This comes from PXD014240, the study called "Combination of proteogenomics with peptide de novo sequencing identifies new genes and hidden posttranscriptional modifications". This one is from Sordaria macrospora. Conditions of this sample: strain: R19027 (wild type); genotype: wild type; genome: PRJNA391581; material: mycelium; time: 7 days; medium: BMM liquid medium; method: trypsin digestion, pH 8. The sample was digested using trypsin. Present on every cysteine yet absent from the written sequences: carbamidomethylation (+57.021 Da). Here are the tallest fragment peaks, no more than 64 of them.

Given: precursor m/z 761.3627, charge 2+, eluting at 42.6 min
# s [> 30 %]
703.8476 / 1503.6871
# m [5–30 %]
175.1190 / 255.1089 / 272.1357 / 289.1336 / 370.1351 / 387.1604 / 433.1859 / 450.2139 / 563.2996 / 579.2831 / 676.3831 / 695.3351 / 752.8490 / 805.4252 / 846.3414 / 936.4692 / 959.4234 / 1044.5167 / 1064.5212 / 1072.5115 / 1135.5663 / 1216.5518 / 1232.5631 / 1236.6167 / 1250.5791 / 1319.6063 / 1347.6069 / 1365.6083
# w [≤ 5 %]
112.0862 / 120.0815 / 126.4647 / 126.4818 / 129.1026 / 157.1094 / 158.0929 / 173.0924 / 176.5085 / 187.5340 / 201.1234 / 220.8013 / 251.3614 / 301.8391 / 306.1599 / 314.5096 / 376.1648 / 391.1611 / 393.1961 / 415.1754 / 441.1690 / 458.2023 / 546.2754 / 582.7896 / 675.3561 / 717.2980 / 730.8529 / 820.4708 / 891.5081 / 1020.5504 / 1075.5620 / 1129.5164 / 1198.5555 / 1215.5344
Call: DRDAQMEIIGSMR
Conf.: 0.99
Alternative assignments: none close
Modifications: none
Calculated monoisotopic mass: 1520.7075 Da
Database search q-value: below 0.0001
Organism: Sordaria macrospora
Observed mass: 1520.711 Da
Fragment ions: 703.8476 is y12 2+; 1135.5663 is y10; 1250.5791 is y11; 175.1190 is y1; 676.3831 is y6; 936.4692 is y8; 959.4234 is b8; 387.1604 is b3; 846.3414 is b7; 563.2996 is y5; 1072.5115 is b9; 1064.5212 is y9; 450.2139 is y4; 1319.6063 is a12; 1347.6069 is b12; 370.1351 is b3-NH3; 255.1089 is b2-NH3; 805.4252 is y7; 1232.5631 is y11-H2O; 1216.5518 is b11; 272.1357 is b2; 695.3351 is y12-NH3 2+; 1044.5167 is a9; 433.1859 is y4-NH3; 752.8490 is precursor-NH3 2+; 289.1336 is y2-NH3; 1129.5164 is b10; 441.1690 is b4-NH3; 1198.5555 is b11-H2O; 376.1648 is y3-NH3; 306.1599 is y2; 546.2754 is y5-NH3; 458.2023 is b4; 717.2980 is b6; 112.0862 is imm R-NH3; 393.1961 is y3; 158.0929 is y1-NH3; 157.1094 is y1-H2O